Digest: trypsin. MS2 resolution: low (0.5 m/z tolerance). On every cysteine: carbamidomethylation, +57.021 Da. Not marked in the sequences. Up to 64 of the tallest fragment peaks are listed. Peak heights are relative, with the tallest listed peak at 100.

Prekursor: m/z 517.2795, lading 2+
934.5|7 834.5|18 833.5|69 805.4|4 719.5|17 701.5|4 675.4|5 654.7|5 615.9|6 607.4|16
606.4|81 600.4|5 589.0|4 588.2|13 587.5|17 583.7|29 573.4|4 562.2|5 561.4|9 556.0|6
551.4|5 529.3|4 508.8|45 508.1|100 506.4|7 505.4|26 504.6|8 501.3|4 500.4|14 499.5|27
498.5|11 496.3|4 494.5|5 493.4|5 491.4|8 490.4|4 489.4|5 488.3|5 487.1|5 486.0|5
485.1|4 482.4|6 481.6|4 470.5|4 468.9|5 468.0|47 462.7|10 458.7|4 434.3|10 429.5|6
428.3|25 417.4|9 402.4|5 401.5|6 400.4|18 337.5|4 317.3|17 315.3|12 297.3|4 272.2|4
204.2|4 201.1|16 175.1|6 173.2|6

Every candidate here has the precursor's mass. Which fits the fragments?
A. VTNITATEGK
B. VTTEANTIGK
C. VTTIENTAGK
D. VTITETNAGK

(A)
The b and y ions that match come to 15 for A, 8 for B, 7 for C and 7 for D.

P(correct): 0.99
Assigned peaks: precursor-H2O++ (508.1) | y6+ (606.4) | y8+ (833.5) | y9++ (468.0) | y5+ (505.4) | b4+ (428.3) | a4+ (400.4) | y8+ isotope (834.5) | y7+ (719.5) | y6+ isotope (607.4) | b2+ (201.1) | b3+ (315.3) | y4+ (434.3) | y8++ (417.4) | y5+ isotope (506.4) | y9+ (934.5) | a2+ (173.2) | b4+ isotope (429.5) | y5-NH3+ (488.3) | b6+ (600.4) | b3-H2O+ (297.3) | b5+ (529.3) | y2+ (204.2)